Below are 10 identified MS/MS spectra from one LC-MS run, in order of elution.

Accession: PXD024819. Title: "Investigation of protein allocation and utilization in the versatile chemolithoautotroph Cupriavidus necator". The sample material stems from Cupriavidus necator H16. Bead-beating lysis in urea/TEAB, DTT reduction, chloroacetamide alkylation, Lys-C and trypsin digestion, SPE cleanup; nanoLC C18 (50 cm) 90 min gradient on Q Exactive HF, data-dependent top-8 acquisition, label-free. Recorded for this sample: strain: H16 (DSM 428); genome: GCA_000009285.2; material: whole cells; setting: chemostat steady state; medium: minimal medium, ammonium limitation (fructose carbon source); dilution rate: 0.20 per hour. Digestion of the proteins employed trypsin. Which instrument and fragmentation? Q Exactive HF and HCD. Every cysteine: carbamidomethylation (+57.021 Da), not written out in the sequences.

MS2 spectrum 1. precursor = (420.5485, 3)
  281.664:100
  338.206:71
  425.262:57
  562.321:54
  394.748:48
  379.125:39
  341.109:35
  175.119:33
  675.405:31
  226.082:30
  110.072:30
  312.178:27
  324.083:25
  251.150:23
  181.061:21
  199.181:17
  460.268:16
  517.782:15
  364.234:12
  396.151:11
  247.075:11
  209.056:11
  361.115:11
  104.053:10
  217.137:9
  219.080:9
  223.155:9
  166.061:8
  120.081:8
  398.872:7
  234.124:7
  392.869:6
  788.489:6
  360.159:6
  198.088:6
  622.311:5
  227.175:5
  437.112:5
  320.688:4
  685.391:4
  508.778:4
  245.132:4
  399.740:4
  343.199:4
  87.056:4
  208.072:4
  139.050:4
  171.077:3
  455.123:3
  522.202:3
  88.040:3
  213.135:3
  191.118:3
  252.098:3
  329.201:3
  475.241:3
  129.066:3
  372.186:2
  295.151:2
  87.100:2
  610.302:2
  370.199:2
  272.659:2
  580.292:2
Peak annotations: y1 175.119, y2 312.178, y3 425.262, y3^2 213.135, y4 562.321, y4^2 281.664, y5 675.405, y5^2 338.206, y6 788.489, y6^2 394.748, y7^2 460.268, y8^2 517.782, b2 226.082, b3 341.109, y2-17 295.151, y8-18^2 508.778, b2-18 208.072, b2-17 209.056, b3-17 324.083, b4-17 455.123, a2 198.088, int(IL-28) 199.181, int(MI-28) 217.137, int(DM-28) 219.080, int(LH-28) 223.155, int(IL) 227.175, int(MI) 245.132, int(DM) 247.075, int(LH) 251.150, int(DMI) 360.159, int(ILH) 364.234, N immonium 87.056, D immonium 88.040, M immonium 104.053, H immonium 110.072
Leading candidate: [Gln->pyro-Glu]-QNDMILHLHR (confidence 0.99)
Calculated monoisotopic mass: 1258.6241 Da

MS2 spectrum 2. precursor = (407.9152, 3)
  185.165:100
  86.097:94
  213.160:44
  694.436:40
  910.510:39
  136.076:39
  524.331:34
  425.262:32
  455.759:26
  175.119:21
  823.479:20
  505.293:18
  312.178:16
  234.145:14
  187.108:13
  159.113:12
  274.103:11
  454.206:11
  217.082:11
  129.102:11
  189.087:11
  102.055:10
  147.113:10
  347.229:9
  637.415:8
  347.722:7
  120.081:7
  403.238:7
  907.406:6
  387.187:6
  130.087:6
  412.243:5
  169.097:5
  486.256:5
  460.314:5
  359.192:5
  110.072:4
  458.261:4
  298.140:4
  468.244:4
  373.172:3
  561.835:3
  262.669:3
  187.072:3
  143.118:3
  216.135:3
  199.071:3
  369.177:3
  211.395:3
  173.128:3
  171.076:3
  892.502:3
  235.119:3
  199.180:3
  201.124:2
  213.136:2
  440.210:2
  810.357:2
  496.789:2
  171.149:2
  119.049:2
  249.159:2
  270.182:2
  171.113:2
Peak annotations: y1 175.119, y2 312.178, y3 425.262, y3^2 213.136, y4 524.331, y4^2 262.669, y5 637.415, y6 694.436, y6^2 347.722, y7 823.479, y7^2 412.243, y8 910.510, y8^2 455.759, y9^2 505.293, y10^2 561.835, b2 213.160, y7-18^2 403.238, y8-18 892.502, a2 185.165, int(GL-28) 143.118, int(VS-28) 159.113, int(VS-18) 169.097, int(GL) 171.113, int(EG) 187.072, int(VS) 187.108, int(SE-28) 189.087, int(SE-18) 199.071, int(SE) 217.082, int(GLV) 270.182, int(SEG) 274.103, int(VSEG) 373.172, int(SEGL) 387.187, L/I immonium 86.097, E immonium 102.055, H immonium 110.072
Leading candidate: VLVSEGLVLHR (confidence 0.99)
Calculated monoisotopic mass: 1220.7241 Da

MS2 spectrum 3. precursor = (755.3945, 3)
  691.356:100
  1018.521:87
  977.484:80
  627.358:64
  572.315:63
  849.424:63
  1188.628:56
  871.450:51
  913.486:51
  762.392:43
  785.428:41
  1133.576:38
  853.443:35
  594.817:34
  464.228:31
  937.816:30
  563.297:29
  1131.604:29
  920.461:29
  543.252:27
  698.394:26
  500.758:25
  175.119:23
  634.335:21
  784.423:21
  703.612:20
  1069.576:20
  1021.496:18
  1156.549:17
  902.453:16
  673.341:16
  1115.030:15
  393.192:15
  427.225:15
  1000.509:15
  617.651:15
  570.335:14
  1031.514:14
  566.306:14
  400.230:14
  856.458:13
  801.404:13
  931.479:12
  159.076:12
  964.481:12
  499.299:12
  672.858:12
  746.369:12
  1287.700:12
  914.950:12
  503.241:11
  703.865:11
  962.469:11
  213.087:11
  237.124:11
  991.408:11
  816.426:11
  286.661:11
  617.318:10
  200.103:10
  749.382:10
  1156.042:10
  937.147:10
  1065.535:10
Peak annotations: y1 175.119, y3 393.192, y4 464.228, y5 563.297, y6 634.335, y7 691.356, y8 762.392, y9 849.424, y10 920.461, y11 977.484, y13 1133.576, b8 784.423, b9 871.450, b10 1018.521, b11 1131.604, b11^2 566.306, b12 1188.628, b12^2 594.817, b13 1287.700, b14^2 672.858, y4-64 400.230, y5-64 499.299, y6-64 570.335, y7-64 627.358, y8-64 698.394, y9-64 785.428, y10-64 856.458, y10-18 902.453, y11-64 913.486, y13-64 1069.576, b9-18 853.443, b9-18^2 427.225, b10-18 1000.509, b10-18^2 500.758, int(AS) 159.076, int(AGA) 200.103
Leading candidate: SGLKPSDVSFIGVGASAGAVAAM[Oxidation]R (confidence 0.99)
Calculated monoisotopic mass: 2263.1631 Da | Source protein: ABC-type transporter, periplasmic component (H16_A2383, Q0K943) | Protein's organism: Cupriavidus necator

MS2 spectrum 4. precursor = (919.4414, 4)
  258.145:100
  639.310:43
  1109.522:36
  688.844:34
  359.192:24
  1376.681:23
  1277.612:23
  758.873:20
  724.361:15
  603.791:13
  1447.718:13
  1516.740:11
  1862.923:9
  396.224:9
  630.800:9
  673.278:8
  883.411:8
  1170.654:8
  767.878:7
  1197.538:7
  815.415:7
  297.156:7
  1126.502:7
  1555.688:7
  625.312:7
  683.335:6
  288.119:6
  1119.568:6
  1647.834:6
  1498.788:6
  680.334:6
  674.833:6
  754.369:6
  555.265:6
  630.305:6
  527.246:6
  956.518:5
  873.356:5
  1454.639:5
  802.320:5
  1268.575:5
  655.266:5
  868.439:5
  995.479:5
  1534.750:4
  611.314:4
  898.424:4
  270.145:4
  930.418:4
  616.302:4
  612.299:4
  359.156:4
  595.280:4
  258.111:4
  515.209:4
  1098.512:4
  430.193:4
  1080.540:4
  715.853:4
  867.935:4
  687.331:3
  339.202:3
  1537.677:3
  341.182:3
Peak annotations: y4 359.192, y8 687.331, y11 930.418, b3 258.145, b10 995.479, b11 1109.522, b11^2 555.265, b12^2 603.791, b13 1277.612, b13^2 639.310, b14 1376.681, b14^2 688.844, b15 1447.718, b15^2 724.361, b16 1534.750, b16^2 767.878, b17 1647.834, b18^2 867.935, b19 1862.923, y4-18 341.182, y6-18 527.246, b4-18 339.202, b12-17^2 595.280, b13-18^2 630.305, b13-17^2 630.800, b14-17^2 680.334, b15-17^2 715.853, b16-18 1516.740, b16-18^2 758.873, b17-18^2 815.415, int(TPA) 270.145, int(SEA) 288.119, int(QPA) 297.156, int(SEAA) 359.156, int(PAGAV) 396.224, b18^2 M+1 868.439
Leading candidate: GVTVITHGDDNPAVASISQPAGAVSEAAEGGEAAGETPAA (confidence 0.90)
Calculated monoisotopic mass: 3673.7344 Da | Source protein: Large ribosomal subunit protein bL25 (rplY, Q0KEP9) | Protein's organism: Cupriavidus necator

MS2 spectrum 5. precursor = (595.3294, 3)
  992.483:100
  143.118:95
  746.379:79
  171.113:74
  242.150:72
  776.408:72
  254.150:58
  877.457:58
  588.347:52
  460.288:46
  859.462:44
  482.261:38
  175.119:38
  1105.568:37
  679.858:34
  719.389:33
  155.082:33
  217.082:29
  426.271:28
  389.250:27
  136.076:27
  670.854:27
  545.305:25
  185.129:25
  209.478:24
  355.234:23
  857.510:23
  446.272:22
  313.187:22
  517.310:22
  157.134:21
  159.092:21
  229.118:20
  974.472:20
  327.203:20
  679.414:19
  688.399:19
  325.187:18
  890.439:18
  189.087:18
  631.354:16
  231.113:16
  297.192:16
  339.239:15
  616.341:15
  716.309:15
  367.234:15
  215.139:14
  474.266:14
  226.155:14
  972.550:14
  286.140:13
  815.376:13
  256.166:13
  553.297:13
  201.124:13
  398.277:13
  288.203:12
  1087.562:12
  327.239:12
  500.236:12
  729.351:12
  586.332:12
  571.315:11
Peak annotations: y1 175.119, y2 288.203, y3 389.250, y4 460.288, y5 588.347, y6 719.389, y7 776.408, y8 877.457, y9 992.483, y10 1105.568, y13^2 679.858, b2 171.113, b3 242.150, b4 355.234, b5 426.271, b8 679.414, y5-17 571.315, y9-18 974.472, y10-18 1087.562, y13-18^2 670.854, a2 143.118, a4 327.239, a5 398.277, int(PG) 155.082, int(AL-28) 157.134, int(AL) 185.129, int(DT-28) 189.087, int(ID-28) 201.124, int(TI) 215.139, int(DT) 217.082, int(ID) 229.118, int(PGV) 254.150, int(ALA) 256.166, int(APGV) 325.187, int(PGVI) 367.234, int(PGVID) 482.261
Leading candidate: AVALAPGVIDTGMQATIR (confidence 0.99)
Calculated monoisotopic mass: 1782.9662 Da | Source protein: Dehydrogenase, related to short-chain alcohol dehydrogenases (H16_A1168, Q0KCG2) | Protein's organism: Cupriavidus necator

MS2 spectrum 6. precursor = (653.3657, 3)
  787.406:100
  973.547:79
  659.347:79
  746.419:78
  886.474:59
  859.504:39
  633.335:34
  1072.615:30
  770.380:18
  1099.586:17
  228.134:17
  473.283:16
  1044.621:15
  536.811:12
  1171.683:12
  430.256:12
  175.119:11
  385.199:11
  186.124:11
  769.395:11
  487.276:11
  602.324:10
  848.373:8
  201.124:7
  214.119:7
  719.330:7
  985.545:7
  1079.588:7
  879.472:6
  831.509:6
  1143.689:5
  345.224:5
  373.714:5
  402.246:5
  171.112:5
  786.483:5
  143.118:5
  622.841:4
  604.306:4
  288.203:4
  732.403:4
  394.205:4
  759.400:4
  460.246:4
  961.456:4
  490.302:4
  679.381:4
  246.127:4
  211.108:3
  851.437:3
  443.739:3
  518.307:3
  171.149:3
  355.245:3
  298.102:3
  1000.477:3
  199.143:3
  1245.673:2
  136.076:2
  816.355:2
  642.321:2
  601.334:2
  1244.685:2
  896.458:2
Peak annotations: y1 175.119, y2 288.203, y3 402.246, y4 473.283, y5 602.324, y6 659.347, y7 787.406, y7^2 394.205, y8 886.474, y8^2 443.739, y9 985.545, y10 1099.586, y16^3 601.334, b3 355.245, b4 518.307, b5 633.335, b6 746.419, b6^2 373.714, b7 859.504, b7^2 430.256, b8 973.547, b8^2 487.276, b9 1072.615, b9^2 536.811, b10 1171.683, y6-17 642.321, y7-18 769.395, y7-17 770.380, y7-18^2 385.199, a7 831.509, a9 1044.621, a10 1143.689, int(VV-28) 171.149, int(NV-28) 186.124, int(VV) 199.143, int(NV) 214.119, int(IN) 228.134, Y immonium 136.076
Leading candidate: RVVYDLINVVQGEANLR (confidence 0.99)
Calculated monoisotopic mass: 1957.0745 Da | Source protein: Septum site-determining protein MinD (minD, Q0KFI4) | Protein's organism: Cupriavidus necator
Likely interfering peptide: EVSLFNQPFVK, charge 2, m/z 654.35; its peaks: y4 490.302, y6 732.403, y7 879.472, y9 1079.588

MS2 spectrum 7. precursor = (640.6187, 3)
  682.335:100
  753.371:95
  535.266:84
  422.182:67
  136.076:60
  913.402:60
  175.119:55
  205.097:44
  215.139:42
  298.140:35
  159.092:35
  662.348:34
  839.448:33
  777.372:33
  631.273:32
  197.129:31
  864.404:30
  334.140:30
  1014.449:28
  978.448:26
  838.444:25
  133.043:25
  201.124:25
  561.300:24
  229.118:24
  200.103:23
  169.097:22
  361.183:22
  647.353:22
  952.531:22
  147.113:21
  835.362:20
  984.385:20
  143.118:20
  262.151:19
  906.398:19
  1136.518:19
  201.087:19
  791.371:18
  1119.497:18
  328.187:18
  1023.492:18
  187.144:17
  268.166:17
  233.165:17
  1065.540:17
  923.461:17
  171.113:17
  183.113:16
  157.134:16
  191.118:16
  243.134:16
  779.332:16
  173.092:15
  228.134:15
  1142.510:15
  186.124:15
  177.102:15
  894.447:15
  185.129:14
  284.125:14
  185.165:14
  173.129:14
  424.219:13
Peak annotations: y1 175.119, y2 262.151, y3 422.182, y4 535.266, y5 682.335, y6 753.371, y7 913.402, y8 1014.449, y10 1142.510, b2 205.097, b3 334.140, b6 631.273, b8 835.362, b9 906.398, a2 177.102, int(GEP) 284.125, int(EPA) 298.140, C(cam) immonium 133.043
Leading candidate: FGEPAEFGATCAFLCSR (confidence 0.99)
Calculated monoisotopic mass: 1918.8342 Da | Source protein: Dehydrogenase with different specificities (Related to short-chain alcohol dehydrogenases) (H16_A0931, Q0KD44) | Protein's organism: Cupriavidus necator

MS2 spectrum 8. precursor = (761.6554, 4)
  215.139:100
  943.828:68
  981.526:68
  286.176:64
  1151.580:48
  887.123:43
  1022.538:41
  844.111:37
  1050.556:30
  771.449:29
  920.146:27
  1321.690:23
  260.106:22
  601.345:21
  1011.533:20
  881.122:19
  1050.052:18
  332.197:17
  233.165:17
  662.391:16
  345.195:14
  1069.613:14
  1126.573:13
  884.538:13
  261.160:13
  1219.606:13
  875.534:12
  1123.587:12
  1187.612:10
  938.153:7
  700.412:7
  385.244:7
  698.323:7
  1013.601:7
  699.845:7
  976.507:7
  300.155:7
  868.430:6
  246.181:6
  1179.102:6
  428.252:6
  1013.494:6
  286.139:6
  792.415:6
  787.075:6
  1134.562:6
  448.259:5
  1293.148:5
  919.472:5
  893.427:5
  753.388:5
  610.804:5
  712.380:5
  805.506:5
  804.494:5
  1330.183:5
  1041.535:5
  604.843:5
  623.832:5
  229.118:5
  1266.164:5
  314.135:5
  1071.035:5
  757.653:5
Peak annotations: y2 246.181, y7 804.494, y8 875.534, y10 1069.613, y18^2 981.526, y19^2 1050.052, y20^2 1123.587, y21^2 1187.612, y23^3 844.111, y24^2 1330.183, y24^3 887.123, y25^3 920.146, y26^3 943.828, b2 215.139, b3 286.176, b4 385.244, b17^2 919.472, y19-17^2 1041.535, y21-17^2 1179.102, int(VE) 229.118, int(VEG) 286.139, int(AVE) 300.155, int(PES) 314.135, y19^2 M+1 1050.556
Leading candidate: TLAVEGVQFHPESILSEHGHALLANFVK (confidence 0.90)
Calculated monoisotopic mass: 3042.5927 Da | Source protein: Anthranilate synthase component II (trpG, Q0K6I2) | Protein's organism: Cupriavidus necator
Likely interfering peptide: LFALCGEAHGVTAALAVNAALGR, charge 3, m/z 761.41; its peaks: b2 261.160, b3 332.197, y6 601.345, y7 700.412, y8 771.449

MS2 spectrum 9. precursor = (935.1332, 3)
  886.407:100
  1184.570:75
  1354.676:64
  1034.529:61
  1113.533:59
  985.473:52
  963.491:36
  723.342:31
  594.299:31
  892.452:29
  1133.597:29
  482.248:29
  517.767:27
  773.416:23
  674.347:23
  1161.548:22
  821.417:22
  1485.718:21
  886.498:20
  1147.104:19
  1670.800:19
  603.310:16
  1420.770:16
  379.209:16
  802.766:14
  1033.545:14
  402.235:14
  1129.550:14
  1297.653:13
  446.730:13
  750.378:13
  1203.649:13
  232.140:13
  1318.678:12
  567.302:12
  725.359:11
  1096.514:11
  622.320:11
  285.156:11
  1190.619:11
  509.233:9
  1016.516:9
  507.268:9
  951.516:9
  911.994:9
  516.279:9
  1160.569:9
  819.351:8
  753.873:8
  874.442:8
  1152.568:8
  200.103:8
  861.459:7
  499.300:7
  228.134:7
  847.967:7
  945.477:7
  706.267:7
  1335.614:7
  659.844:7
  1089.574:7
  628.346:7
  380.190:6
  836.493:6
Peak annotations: y2 232.140, y3 379.209, y4 507.268, y5 594.299, y6 723.342, y7 886.407, y8 985.473, y9 1113.533, y10 1184.570, y11 1297.653, y12 1354.676, y13 1485.718, y15 1670.800, b3 380.190, b4 509.233, b5 622.320, b6 750.378, b7 821.417, b8 892.452, b8^2 446.730, b9 963.491, b9^2 482.248, b10 1034.529, b10^2 517.767, b11 1133.597, b11^2 567.302, b12 1190.619, b13 1318.678, b13^2 659.844, b14^2 725.359, b15^2 753.873, y9-17 1096.514, b8-18 874.442, b9-18 945.477, b10-18 1016.516, int(QA) 200.103, int(QV) 228.134, int(VGQ) 285.156
Leading candidate: EIHELQAAAAVGQMGLAQVYESQFGR (confidence 0.99)
Calculated monoisotopic mass: 2802.3759 Da | Source protein: Glutamate 5-kinase (proB, Q0K6P7) | Protein's organism: Cupriavidus necator

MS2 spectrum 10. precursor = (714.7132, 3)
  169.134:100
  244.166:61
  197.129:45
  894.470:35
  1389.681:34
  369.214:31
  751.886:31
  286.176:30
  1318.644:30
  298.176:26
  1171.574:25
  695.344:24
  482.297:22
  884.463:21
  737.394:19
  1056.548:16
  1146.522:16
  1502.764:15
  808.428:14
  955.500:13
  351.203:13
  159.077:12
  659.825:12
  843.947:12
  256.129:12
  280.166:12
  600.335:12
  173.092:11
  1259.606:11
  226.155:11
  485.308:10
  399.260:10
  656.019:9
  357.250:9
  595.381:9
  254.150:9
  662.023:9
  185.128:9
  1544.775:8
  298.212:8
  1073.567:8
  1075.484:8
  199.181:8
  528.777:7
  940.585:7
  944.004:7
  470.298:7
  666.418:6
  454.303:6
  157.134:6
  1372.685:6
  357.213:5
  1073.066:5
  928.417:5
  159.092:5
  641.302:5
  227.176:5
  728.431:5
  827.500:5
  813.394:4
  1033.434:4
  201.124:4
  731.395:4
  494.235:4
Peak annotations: y2 244.166, y3 357.250, y4 485.308, y5 600.335, y6 737.394, y7 884.463, y8 955.500, y9 1056.548, y9^2 528.777, y10 1171.574, y11 1318.644, y11^2 659.825, y12 1389.681, y12^2 695.344, y13 1502.764, y13^2 751.886, y14^2 808.428, y15^2 843.947, y16^2 894.470, y17^2 944.004, y18^3 662.023, b2 159.077, b3 256.129, y2-18 226.155, int(AI-28) 157.134, int(PV-28) 169.134, int(TA) 173.092, int(AI) 185.128, int(PV) 197.129, int(II-28) 199.181, int(VT) 201.124, int(II) 227.176, int(PVT-18) 280.166, int(TAI) 286.176, int(PVT) 298.176, int(AII) 298.212, int(APVT) 369.214, int(TAII) 399.260, int(PVTAI) 482.297, int(HDQL) 494.235, int(PVTAII) 595.381
Leading candidate: SAPVTAIIAFDTAFHDQLPK (confidence 0.99)
Calculated monoisotopic mass: 2141.1157 Da | Source protein: Putative NADH dehydrogenase/NAD(P)H nitroreductase H16_A1142 (nfnB1, Q0KCI8) | Protein's organism: Cupriavidus necator